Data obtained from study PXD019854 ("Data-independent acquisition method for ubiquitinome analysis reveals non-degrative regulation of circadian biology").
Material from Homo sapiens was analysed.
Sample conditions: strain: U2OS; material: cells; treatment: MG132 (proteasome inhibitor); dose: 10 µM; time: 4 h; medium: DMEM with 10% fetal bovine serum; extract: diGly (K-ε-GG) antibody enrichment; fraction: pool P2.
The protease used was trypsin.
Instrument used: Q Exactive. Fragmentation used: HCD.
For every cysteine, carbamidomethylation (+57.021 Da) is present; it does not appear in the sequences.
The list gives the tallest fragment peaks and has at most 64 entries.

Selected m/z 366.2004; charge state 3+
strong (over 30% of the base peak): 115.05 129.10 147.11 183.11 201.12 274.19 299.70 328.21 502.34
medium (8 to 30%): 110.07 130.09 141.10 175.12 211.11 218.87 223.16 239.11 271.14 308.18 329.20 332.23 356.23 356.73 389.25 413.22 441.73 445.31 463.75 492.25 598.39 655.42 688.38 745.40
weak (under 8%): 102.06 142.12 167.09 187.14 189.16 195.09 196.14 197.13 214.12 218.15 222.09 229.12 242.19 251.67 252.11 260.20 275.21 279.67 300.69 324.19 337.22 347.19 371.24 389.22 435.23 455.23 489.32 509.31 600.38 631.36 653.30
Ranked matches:
#1 LTHNK[GG]DVR: near certain, 99%
Calculated mass: 1095.5785 Da
Error: +0.8 ppm
Explained intensity: 18%
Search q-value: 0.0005
Organism: Homo sapiens
Neutral mass: 1095.579 Da
Order taken from the database: none
Peak annotations:
m/z 274.19: y2+
m/z 110.07: imm(H)
m/z 175.12: y1+
m/z 745.40: y5+
m/z 492.25: y7++
m/z 441.73: y6++
m/z 389.22: y3+
m/z 197.13: b2-H2O+
m/z 187.14: a2+
m/z 631.36: y4+